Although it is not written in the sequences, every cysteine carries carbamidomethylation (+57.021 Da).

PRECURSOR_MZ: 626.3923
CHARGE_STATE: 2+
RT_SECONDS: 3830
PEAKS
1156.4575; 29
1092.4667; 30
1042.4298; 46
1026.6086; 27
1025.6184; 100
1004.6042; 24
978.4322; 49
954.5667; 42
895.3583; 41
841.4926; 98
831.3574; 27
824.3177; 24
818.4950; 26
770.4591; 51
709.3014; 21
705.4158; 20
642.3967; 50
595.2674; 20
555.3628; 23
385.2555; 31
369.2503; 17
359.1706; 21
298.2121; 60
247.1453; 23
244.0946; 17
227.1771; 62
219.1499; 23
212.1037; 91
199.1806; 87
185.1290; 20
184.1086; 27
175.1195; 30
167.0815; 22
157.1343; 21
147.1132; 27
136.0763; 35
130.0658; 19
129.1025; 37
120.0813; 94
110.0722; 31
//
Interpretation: LIALAQSGLPLR [confident]
Mods: none
Matched intensity: 45%
Backbone bonds with an ion: 8 of 11
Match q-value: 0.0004
Source protein: RalBP1-associated Eps domain-containing protein 1 isoform X1 (reps1, A0A8M2B7S1)
Organism: Danio rerio
Residues whose order the peaks leave open: G8-L9, P10-L11
What each peak is:
ion	m/z
int(IA-CO)	157.1343
y1	175.1195
int(IA)	185.1290
a2	199.1806
b2	227.1771
b3	298.2121
int(IALA)	369.2503
y3	385.2555
y5	555.3628
y6	642.3967
y7	770.4591
y8	841.4926
y9	954.5667
y10	1025.6184

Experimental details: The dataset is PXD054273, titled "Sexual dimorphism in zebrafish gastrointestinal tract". Organism of origin: Danio rerio. Sample details: material: gastrointestinal tract. Digest: trypsin. Instrument used: Q Exactive HF. Fragmentation used: HCD.